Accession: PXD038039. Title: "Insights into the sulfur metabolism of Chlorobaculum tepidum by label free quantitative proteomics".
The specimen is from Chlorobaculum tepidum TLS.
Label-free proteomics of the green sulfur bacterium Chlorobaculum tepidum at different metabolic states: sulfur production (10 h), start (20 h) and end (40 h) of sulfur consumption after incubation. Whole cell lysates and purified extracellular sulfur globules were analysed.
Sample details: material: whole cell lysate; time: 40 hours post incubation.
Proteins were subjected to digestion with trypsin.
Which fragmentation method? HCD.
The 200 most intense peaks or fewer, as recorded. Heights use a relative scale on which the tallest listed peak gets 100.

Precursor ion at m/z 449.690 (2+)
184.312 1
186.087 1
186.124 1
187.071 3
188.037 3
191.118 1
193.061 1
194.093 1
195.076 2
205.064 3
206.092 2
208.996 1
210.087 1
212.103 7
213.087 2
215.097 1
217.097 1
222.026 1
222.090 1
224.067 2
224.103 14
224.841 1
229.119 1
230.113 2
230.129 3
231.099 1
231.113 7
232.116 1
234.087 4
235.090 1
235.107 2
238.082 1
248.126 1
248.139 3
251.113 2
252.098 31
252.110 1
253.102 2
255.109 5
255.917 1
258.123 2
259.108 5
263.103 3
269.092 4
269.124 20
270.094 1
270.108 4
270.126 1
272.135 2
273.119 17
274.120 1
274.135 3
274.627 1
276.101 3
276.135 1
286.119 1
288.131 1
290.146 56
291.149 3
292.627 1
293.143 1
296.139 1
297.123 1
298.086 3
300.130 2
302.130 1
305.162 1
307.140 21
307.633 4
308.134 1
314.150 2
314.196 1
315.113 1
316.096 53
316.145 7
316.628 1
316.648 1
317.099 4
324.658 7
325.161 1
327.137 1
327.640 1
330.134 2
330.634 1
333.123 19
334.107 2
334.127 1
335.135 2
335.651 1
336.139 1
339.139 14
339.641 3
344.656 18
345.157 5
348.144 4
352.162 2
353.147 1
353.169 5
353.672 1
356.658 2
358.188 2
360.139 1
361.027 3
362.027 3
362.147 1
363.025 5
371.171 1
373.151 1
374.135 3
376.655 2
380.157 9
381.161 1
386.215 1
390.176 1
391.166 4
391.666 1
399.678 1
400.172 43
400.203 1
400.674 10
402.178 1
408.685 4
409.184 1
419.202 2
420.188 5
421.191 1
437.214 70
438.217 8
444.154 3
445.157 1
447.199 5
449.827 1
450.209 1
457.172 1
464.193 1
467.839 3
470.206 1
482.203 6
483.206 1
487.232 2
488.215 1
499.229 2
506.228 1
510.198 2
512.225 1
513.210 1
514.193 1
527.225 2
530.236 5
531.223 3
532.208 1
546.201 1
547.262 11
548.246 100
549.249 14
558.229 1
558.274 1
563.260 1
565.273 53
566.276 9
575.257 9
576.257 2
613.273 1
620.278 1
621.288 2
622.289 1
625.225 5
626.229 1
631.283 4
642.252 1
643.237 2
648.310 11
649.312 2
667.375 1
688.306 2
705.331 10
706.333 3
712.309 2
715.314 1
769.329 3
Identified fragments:
y2 +DR	290.146
y3 +F	437.214
y4 +Q	565.273
y5 +M[Oxidation]	712.309
y5²⁺	356.658
y6 +G	769.329
b2 +EG	187.071
b3 +M[Oxidation]	334.107
y2-H2O	272.135
y2-NH3	273.119
y3-H2O	419.202
y3-NH3	420.188
y4-H2O	547.262
y4-NH3	548.246
y4-H2O²⁺	274.135
y4-NH3²⁺	274.627
y5-CH4SO	648.310
y5-CH4SO²⁺	324.658
y5-NH3²⁺	348.144
y6-CH4SO	705.331
y6-NH3²⁺	376.655
b3-CH4SO	270.108
b3-H2O	316.096
b4-H2O	444.154
int. GM[Oxidation]	205.064
int. FD-CO	235.107
int. QF-CO	248.139
int. FD	263.103
int. M[Oxidation]Q	276.101
int. QF	276.135
int. GM[Oxidation]Q	333.123
y2-NH3 iso1	274.120
y2 iso1	291.149
y5-CH4SO²⁺ iso1	325.161
int. GM[Oxidation]Q iso1	334.127
y3-NH3 iso1	421.191
y3 iso1	438.217
b4-H2O iso1	445.157
y4-NH3 iso1	549.249
y4 iso1	566.276
y5-CH4SO iso1	649.312
y6-CH4SO iso1	706.333
Proposed sequence: EGM[Oxidation]QFDR
ID confidence: 0.99
Other possibilities: none found
Modifications: oxidation on M3
Chemical formula: C36H55N11O14S
Intensity explained: 55%
Species: Chlorobaculum tepidum
Specificity: one end was not made by the enzyme